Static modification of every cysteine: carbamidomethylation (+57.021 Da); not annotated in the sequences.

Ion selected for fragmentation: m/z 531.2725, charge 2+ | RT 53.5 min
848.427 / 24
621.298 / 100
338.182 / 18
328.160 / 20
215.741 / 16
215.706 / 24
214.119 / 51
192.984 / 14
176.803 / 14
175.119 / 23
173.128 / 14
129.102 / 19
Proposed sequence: VNNLPGEYR
Certainty: confident, 99%
Mass error: +0.3 ppm | Matched intensity: 70% | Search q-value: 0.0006 | Precursor neutral mass: 1060.530 Da
Peak assignments: 175.119 (y1) | 214.119 (b2) | 328.160 (b3) | 338.182 (y2) | 621.298 (y5) | 848.427 (y7)

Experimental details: Protease: trypsin. The data come from Q Exactive HF.